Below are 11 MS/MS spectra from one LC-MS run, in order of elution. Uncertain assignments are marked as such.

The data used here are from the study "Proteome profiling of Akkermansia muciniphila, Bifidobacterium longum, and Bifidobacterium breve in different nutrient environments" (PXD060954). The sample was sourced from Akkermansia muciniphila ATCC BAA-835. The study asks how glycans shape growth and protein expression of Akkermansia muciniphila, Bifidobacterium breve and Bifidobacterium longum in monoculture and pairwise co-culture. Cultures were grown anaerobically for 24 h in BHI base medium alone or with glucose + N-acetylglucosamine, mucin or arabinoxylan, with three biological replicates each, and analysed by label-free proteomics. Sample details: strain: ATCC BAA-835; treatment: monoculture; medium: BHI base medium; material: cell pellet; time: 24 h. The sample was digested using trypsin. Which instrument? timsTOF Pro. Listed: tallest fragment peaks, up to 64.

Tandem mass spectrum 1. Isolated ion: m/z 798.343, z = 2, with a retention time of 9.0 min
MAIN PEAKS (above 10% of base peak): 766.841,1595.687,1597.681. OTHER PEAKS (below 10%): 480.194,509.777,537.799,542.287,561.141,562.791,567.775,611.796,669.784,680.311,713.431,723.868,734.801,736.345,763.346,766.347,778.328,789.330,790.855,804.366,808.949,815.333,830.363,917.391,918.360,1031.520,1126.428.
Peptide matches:
- AWGHEVTDM[Oxidation]GTM[Oxidation]TK - 60%
Fragment assignments: 815.333 is y7, 669.784 is y12^2, 680.311 is b6, 763.346 is b7-H2O, 766.347 is p-CH4SO^2, 789.330 is p-H2O^2, 1595.687 is p

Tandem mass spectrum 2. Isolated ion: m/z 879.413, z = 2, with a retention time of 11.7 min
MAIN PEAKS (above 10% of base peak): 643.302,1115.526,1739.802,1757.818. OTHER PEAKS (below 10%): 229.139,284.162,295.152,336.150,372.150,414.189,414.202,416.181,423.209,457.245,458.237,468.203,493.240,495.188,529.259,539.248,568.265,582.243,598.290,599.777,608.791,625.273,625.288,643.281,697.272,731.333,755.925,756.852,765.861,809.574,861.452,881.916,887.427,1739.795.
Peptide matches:
- NLGEAGTPMGVASSSSHR - 90%
Fragment assignments: 731.333 is y7, 887.427 is y9, 1115.526 is y11, 608.791 is y12^2, 765.861 is y16^2, 414.202 is b4, 643.302 is b7, 295.152 is y2-NH3, 643.281 is y6-NH3, 599.777 is y12-H2O^2, 756.852 is y16-H2O^2, 468.203 is b5-NH3, 625.288 is b7-H2O, 1757.818 is p

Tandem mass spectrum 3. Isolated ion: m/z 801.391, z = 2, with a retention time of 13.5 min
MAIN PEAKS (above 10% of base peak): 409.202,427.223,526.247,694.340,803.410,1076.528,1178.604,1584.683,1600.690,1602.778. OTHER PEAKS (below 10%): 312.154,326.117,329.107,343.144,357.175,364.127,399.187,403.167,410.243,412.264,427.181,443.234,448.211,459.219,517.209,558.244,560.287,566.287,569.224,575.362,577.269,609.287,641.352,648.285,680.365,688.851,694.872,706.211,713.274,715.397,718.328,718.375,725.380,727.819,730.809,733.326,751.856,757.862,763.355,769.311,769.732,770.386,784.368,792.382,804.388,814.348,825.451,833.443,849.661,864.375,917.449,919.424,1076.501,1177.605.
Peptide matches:
- VDPDVPM[Oxidation]EEVAGTVK - 90%
Fragment assignments: 1076.528 is y10, 694.340 is y13^2, 751.856 is y14^2, 312.154 is b3, 427.181 is b4, 526.247 is b5, 399.187 is a4, 792.382 is p-H2O^2, 357.175 is int(EVAG)

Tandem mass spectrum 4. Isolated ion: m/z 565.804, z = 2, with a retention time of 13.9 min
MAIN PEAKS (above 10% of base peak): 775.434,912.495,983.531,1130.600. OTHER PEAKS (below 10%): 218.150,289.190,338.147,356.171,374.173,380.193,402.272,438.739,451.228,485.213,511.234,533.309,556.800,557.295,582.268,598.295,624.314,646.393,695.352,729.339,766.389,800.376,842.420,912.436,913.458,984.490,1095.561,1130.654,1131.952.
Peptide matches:
- FAHEIMLAAK - 99%
Fragment assignments: 218.150 is y2, 402.272 is y4, 533.309 is y5, 646.393 is y6, 775.434 is y7, 912.495 is y8, 983.531 is y9, 356.171 is b3, 485.213 is b4, 598.295 is b5, 729.339 is b6, 842.420 is b7, 913.458 is b8, 984.490 is b9, 556.800 is p-H2O^2, 557.295 is p-NH3^2, 1130.600 is p, 338.147 is int(AHE), 374.173 is int(EIM), 380.193 is int(HEI), 451.228 is int(AHEI), 511.234 is int(HEIM)

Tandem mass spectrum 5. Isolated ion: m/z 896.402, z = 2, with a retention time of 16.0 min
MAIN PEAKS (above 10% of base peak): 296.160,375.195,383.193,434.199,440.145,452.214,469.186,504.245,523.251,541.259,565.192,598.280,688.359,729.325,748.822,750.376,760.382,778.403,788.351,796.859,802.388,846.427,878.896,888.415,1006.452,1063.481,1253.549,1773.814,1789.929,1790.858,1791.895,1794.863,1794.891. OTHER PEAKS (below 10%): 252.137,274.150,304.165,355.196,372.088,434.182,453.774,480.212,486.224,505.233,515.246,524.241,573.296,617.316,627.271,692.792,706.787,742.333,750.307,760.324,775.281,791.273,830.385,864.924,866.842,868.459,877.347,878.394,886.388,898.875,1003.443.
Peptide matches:
- [Gln->pyro-Glu]-QAISSAGMGC[Carbamidomethyl]SAAIEAER - 99%
Fragment assignments: 304.165 is y2, 375.195 is y3, 504.245 is y4, 617.316 is y5, 688.359 is y6, 846.427 is y8, 1006.452 is y9, 1063.481 is y10, 748.822 is y15^2, 296.160 is b3, 383.193 is b4, 541.259 is b6, 598.280 is b7, 729.325 is b8, 486.224 is y4-H2O, 796.859 is y16-NH3^2, 452.214 is b5-H2O, 523.251 is b6-H2O, 524.241 is b6-NH3, 355.196 is a4

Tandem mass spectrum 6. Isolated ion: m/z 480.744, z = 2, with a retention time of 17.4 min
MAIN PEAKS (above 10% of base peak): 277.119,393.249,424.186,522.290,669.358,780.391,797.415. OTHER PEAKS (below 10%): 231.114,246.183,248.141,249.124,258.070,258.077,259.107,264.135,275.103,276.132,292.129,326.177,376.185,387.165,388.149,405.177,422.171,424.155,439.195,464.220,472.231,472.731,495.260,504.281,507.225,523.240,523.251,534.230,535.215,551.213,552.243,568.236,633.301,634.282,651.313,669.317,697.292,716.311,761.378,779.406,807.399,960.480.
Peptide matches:
- YQFEFVK - 99%
Fragment assignments: 246.183 is y2, 393.249 is y3, 522.290 is y4, 669.358 is y5, 797.415 is y6, 292.129 is b2, 439.195 is b3, 568.236 is b4, 504.281 is y4-H2O, 326.177 is y5-H2O^2, 779.406 is y6-H2O, 780.391 is y6-NH3, 275.103 is b2-NH3, 422.171 is b3-NH3, 551.213 is b4-NH3, 697.292 is b5-H2O, 264.135 is a2, 472.231 is p-NH3^2, 960.480 is p, 248.141 is int(QF-CO), 249.124 is int(FE-CO), 259.107 is int(FE-H2O), 276.132 is int(QF), 277.119 is int(FE), 376.185 is int(EFV), 387.165 is int(QFE-H2O), 405.177 is int(QFE), 424.186 is int(FEF), 523.251 is int(FEFV), 552.243 is int(QFEF)

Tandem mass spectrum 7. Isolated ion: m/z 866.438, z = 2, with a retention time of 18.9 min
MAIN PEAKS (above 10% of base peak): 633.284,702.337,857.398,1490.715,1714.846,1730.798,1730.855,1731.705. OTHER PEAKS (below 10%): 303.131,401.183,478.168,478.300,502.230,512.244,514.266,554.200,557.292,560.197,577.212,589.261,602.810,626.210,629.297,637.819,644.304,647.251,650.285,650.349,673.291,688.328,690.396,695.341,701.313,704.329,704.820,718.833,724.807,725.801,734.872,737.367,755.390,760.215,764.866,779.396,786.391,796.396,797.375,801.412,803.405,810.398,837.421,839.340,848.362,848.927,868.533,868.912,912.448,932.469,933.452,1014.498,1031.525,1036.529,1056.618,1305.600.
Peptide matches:
- IQMESLVQVADNTGAR - 99%
Fragment assignments: 633.284 is y6, 704.329 is y7, 803.405 is y8, 1490.715 is y14, 502.230 is b4, 589.261 is b5, 702.337 is b6, 801.412 is b7, 912.448 is b8-NH3

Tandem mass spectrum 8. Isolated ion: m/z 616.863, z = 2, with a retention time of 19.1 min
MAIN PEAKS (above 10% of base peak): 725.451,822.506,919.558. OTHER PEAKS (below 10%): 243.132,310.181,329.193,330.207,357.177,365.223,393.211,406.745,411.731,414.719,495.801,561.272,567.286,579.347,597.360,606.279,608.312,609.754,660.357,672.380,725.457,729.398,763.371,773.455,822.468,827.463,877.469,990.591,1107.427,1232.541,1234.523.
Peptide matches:
- ELAPPPPLSAIK - 90%
Fragment assignments: 725.457 is y7, 822.506 is y8, 919.558 is y9, 990.591 is y10, 495.801 is y10^2, 243.132 is b2, 393.211 is b4-H2O, 579.347 is int(PPLSAI)
Likely also present: LDQFGPFVPGR, charge 2, m/z 616.82; its peaks: 329.193 is y3, 357.177 is b3, 672.380 is y6, 729.398 is y7

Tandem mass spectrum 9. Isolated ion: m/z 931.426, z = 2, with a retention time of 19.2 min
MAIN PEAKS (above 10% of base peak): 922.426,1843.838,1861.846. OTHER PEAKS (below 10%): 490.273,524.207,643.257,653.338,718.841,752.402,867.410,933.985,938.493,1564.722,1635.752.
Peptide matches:
- EPAEDTSGHWVYAMLR - 90%
Fragment assignments: 490.273 is y4, 653.338 is y5, 752.402 is y6, 938.493 is y7, 1564.722 is y13, 1635.752 is y14, 643.257 is b6, 524.207 is b5-H2O, 922.426 is p-H2O^2, 1861.846 is p

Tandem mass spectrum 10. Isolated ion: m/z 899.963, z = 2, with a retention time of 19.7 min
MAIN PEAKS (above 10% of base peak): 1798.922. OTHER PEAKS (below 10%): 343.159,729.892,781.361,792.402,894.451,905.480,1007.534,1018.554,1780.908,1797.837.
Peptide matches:
- ENVIMGHLIPAGTGFSR - 90%
Fragment assignments: 792.402 is y8, 905.480 is y9, 1018.554 is y10, 343.159 is b3, 781.361 is b7, 894.451 is b8, 1007.534 is b9, 1798.922 is p

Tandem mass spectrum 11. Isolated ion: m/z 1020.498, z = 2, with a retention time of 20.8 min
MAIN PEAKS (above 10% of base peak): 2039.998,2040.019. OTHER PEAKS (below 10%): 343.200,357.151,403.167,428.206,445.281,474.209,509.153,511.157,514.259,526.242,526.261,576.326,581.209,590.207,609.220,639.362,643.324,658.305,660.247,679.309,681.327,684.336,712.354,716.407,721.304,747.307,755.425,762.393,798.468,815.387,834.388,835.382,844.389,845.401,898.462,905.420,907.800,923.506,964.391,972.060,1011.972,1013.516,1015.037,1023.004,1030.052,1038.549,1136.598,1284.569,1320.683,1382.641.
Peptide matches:
- DDYDVLIAPDGNILHVDR - 90%
Fragment assignments: 639.362 is y5, 923.506 is y8, 509.153 is b4, 721.304 is b6, 834.388 is b7, 905.420 is b8, 590.207 is b5-H2O, 2039.998 is p